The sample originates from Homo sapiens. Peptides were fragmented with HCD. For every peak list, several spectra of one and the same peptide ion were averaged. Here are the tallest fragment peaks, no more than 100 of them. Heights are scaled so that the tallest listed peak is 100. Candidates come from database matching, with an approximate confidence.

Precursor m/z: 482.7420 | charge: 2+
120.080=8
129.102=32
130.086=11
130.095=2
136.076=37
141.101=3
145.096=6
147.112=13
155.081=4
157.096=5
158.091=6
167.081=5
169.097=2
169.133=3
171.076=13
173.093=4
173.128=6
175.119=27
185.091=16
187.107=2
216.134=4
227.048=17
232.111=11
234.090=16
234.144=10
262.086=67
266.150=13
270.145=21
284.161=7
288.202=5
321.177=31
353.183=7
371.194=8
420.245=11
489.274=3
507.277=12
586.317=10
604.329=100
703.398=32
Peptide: TC[Carbamidomethyl]VPSVSSK (almost certain)
PTMs: carbamidomethylation on C2 | Chemical formula: C39H69N11O15S | Calculated monoisotopic mass: 963.4695 Da | Bond coverage: 7 of 8 | Order not fixed by the main ion series: T1-C2
Assignments:
129.102	y1-H2O
130.086	y1-NH3
147.112	y1
157.096	internal PS-CO
167.081	internal PS-H2O
169.097	internal SV-H2O
185.091	internal PS
187.107	internal SV
216.134	y2-H2O
234.090	a2
234.144	y2
262.086	b2
266.150	internal VPS-H2O
284.161	internal VPS
321.177	y3
371.194	internal PSVS
420.245	y4
507.277	y5
586.317	y6-H2O
604.329	y6
703.398	y7